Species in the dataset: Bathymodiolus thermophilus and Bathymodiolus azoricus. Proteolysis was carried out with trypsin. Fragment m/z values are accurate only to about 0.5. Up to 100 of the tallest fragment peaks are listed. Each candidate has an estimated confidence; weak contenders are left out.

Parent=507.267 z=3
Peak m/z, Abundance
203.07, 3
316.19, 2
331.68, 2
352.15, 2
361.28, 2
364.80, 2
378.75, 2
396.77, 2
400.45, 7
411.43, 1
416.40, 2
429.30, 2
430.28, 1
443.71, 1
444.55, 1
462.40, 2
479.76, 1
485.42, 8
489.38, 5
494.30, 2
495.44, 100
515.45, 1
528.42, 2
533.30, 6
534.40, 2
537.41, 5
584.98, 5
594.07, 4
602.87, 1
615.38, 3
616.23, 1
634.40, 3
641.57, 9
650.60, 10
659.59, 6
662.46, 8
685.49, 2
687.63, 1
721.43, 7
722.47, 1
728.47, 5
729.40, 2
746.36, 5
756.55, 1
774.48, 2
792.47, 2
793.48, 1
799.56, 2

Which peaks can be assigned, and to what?
533.30 y5 | 634.40 y6 +T | 721.43 y7 +S | 361.28 y7^2 | 792.47 y8 +A | 396.77 y8^2 | 659.59 y13^2 | 203.07 b2 +SD | 316.19 b3 +L | 429.30 b4 +I | 615.38 b6 +DA | 728.47 b7 +I | 799.56 b8 +A | 400.45 b8^2 | 650.60 y13-18^2 | 485.42 b10-18^2 | 534.40 y5 iso1 | 616.23 b6 iso1 | 722.47 y7 iso1 | 729.40 b7 iso1 | 793.48 y8 iso1

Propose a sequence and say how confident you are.
SDLIDAIASTADLSK (firm)

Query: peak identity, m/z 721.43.
m/z 721.43 is due to y7, that is, the last 7 residues (STADLSK), charge 1+.

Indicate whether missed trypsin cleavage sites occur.
There are none.

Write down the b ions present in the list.
b2, b3, b4, b6, b7 and b8.